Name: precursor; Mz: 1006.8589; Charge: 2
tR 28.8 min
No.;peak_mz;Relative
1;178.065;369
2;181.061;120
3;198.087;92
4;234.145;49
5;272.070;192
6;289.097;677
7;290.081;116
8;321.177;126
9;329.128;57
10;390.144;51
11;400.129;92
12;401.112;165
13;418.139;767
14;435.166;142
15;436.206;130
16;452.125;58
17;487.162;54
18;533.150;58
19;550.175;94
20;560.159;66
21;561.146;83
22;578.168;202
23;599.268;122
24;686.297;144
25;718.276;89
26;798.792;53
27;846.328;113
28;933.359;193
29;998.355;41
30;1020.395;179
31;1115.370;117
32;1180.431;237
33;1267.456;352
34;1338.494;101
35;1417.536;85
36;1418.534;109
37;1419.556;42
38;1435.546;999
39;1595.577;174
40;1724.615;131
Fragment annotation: 234.15: y2, 272.07: b2-NH3, 289.10: b2, 290.08: EC(+57.02) internal, 321.18: y3, 329.13: C(+57.02)PA internal, 390.14: a3, 400.13: b3-H2O, 401.11: b3-NH3, 418.14: b3, 436.21: y4, 550.18: a4, 560.16: b4-H2O, 561.15: b4-NH3, 578.17: b4, 599.27: y5, 686.30: y6, 718.28: y13++, 846.33: y7, 933.36: y8, 1020.40: y9, 1180.43: y10, 1267.46: y11, 1338.49: y12, 1417.54: y13-H2O, 1418.53: y13-H2O isotope, 1435.55: y13, 1595.58: y14, 1724.62: y15
Interpretation: C(+57.02)QEC(+57.02)PASC(+57.02)SSC(+57.02)SYDSSK
Certainty: 0.99
Elemental formula: C75H117N23O34S4
Share of listed intensity explained: 84%
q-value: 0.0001
Source protein: Gal/GalNAc lectin subunit Igl2 (EHI_065330, C4M6L0)
Residues: 553-569
Organism: Entamoeba histolytica
Order not fixed by the main ion series: C1-Q2, S16-K17

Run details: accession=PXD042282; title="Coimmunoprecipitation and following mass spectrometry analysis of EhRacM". This one is from Entamoeba histolytica HM-1:IMSS. Sample details: strain: HM-1:IMSS; material: trophozoites; genotype: empty vector (pEhEx-HA mock); treatment: DSP crosslinking; medium: BIS medium; extract: anti-HA co-immunoprecipitation eluate. Proteins were cut into peptides with trypsin. Source instrument: Orbitrap Fusion Lumos.